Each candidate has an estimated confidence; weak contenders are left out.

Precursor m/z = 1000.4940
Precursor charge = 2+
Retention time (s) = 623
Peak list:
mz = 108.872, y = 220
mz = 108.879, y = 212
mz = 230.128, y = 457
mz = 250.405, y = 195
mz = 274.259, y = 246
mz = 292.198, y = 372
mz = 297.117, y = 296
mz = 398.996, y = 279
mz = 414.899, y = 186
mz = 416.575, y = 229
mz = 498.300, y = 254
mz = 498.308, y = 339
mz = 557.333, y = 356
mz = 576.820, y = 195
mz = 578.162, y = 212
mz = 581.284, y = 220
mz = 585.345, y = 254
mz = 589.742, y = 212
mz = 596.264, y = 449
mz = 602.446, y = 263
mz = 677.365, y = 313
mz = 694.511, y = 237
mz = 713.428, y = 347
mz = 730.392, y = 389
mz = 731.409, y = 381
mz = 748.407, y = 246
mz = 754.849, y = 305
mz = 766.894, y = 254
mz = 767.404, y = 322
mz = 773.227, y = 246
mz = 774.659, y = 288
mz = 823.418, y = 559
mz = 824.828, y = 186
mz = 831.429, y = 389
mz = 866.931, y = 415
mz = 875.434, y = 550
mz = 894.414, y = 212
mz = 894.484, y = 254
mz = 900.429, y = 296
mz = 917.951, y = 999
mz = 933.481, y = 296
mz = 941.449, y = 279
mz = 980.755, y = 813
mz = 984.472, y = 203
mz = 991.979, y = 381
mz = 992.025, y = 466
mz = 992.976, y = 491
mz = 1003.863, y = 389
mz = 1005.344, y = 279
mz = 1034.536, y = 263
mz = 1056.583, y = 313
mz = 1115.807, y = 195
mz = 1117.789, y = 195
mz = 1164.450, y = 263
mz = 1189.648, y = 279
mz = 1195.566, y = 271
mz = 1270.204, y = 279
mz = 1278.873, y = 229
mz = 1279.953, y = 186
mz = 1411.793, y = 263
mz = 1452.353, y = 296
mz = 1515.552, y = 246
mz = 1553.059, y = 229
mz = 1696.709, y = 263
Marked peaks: 596.264 y5, 1195.566 y10, 498.300 b5, 585.345 b6 +S, 748.407 b7 +Y, 933.481 b9 +GQ, 1189.648 b11 +QK, 766.894 b14++ +SQQ, 917.951 b17++ +QSS, 730.392 b7-H2O, 991.979 precursor-NH3++
Peptide candidates:
1) GAQLKSYGQQKSQQQSSF (prob. 99%)
Chemical formula: C85H134N26O30; Monoisotopic mass: 1998.9759 Da; Mass error: -1.2 ppm; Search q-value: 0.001; Order not fixed by the main ion series: G1-K5, Q10-K11, S12-Q13, Q15-S17

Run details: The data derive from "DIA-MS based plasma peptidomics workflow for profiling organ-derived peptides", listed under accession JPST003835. The sample under study is from Mus musculus. Sample conditions: material: muscle; extract: endogenous peptide extract. There was no protease digestion in this experiment. The experiment used timsTOF HT as its mass spectrometer.